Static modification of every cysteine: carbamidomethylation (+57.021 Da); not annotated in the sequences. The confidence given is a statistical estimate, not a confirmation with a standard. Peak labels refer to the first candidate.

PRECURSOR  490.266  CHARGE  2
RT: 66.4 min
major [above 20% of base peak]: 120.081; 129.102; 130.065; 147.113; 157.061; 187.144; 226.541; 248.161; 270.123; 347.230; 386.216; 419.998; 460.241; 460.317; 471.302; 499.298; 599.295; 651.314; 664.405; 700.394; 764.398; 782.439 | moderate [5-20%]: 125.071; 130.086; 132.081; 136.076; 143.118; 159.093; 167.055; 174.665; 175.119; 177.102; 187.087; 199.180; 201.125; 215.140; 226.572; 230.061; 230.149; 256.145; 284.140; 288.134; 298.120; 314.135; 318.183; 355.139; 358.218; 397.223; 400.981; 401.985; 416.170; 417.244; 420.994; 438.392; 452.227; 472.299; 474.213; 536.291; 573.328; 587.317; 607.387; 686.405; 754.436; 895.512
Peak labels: y1+ +K (147.113), y2+ +T (248.161), y3+ +V (347.230), y4+ +I (460.317), y5+ +F (607.387), y6+ +G (664.405), y1-H2O+ (129.102), y1-NH3+ (130.086), y2-H2O+ (230.149), b2-H2O+ (298.120), b3-H2O+ (355.139), a2+ (288.134), int(GFI) (318.183), immonium F (120.081), immonium W (159.093)
Plausible peptides:
1. EWGFIVTK (confidence 99%)
Modifications: none; Monoisotopic mass: 978.5175 Da; Bonds covered: 6 of 7
Another precursor seems to contribute: RTGALPWLLPDTK [z=3] - b4+ (386.216), y4+ (460.241), b5+ (499.298), y5+ (573.328), b7+ (782.439), b8+ (895.512)

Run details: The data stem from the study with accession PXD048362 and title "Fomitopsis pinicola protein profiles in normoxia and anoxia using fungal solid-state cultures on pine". Derived from Fomitopsis pinicola. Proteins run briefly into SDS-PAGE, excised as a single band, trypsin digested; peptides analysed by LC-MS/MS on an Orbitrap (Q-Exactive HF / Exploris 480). The protease used was trypsin. The instrument in this experiment was Orbitrap Exploris 480.